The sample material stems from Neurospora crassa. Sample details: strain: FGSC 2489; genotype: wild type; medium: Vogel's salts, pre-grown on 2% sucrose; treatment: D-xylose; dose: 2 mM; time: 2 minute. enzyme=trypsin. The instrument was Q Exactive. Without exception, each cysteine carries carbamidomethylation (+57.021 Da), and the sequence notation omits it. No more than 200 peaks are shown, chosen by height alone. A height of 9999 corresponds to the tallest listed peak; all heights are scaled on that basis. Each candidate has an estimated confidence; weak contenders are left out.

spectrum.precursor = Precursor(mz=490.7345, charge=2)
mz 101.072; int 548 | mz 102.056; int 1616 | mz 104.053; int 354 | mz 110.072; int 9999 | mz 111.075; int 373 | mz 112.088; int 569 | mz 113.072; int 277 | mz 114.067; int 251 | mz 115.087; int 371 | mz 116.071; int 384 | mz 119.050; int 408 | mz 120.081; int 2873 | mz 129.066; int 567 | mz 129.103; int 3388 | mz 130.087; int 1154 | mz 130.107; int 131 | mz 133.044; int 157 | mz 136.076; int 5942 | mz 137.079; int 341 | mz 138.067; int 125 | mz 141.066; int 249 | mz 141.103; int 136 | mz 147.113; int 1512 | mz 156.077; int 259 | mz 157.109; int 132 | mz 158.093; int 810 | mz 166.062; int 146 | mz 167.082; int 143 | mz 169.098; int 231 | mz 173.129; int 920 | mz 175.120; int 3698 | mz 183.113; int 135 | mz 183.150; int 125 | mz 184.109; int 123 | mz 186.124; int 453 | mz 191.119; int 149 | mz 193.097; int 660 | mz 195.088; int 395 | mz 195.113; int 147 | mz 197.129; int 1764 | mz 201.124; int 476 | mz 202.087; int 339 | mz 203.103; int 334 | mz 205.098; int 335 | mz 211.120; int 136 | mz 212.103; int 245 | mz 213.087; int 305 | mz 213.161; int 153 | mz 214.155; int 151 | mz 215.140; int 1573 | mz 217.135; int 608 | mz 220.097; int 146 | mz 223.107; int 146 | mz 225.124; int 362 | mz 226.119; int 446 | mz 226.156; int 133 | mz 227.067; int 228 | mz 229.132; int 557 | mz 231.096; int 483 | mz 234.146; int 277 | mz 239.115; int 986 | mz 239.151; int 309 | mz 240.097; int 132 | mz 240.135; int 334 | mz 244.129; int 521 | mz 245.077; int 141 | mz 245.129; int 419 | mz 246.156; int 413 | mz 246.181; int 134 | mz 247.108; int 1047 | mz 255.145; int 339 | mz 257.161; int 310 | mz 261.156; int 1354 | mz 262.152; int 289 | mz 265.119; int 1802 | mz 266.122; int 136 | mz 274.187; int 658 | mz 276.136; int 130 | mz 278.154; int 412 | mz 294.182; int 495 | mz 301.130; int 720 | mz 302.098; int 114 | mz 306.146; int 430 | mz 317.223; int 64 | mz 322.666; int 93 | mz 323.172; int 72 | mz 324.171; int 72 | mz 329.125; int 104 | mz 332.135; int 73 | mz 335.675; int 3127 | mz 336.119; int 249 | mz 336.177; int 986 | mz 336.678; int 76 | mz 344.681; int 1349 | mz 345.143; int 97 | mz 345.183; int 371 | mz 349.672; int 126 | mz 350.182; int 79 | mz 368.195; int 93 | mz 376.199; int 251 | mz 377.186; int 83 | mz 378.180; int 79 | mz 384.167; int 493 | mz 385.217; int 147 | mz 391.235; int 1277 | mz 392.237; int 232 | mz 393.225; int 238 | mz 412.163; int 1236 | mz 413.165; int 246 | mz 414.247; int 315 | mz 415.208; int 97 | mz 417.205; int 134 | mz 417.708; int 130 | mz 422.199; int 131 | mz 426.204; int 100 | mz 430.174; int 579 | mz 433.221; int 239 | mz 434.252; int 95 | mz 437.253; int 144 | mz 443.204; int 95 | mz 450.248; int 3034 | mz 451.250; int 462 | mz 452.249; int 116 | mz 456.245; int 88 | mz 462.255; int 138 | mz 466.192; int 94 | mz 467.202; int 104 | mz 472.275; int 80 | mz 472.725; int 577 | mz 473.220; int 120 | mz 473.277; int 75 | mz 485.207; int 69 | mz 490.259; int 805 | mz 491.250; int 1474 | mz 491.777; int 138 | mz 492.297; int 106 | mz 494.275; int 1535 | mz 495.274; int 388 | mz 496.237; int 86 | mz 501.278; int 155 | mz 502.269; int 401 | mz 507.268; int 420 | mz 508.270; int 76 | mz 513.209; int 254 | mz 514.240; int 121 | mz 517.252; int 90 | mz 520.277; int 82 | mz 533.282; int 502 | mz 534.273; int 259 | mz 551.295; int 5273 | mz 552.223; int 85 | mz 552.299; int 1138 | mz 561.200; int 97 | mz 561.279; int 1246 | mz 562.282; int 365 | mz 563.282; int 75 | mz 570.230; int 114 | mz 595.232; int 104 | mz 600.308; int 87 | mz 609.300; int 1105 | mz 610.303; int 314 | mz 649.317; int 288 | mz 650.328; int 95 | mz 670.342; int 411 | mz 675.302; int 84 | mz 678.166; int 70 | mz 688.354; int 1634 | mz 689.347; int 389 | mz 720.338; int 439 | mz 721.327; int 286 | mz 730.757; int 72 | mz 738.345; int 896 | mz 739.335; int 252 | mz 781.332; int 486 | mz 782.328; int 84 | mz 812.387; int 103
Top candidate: ELEDGYVR [high]
PTMs: none
Monoisotopic mass: 979.4611 Da
Precursor mass error: -6.8 ppm
Explained intensity: 21%
Bond coverage: 6 of 7
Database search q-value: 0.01
Source protein: Large ribosomal subunit protein uL4m (yml6, V5IMN1)
Precursor neutral mass: 979.454 Da
Order not shown by the fragments: E1-L2
Assignments: 175.12 y1; 274.19 y2; 437.25 y3; 494.28 y4; 609.30 y5; 738.35 y6; 157.11 y1-H2O; 158.09 y1-NH3; 257.16 y2-NH3; 720.34 y6-H2O; 225.12 b2-H2O; 102.06 a1; 215.14 a2; 302.10 internal EDG; 336.12 internal DGY; 112.09 imm(R-NH3); 136.08 imm(Y); 137.08 imm(Y) M+1; 495.27 y4 M+1; 610.30 y5 M+1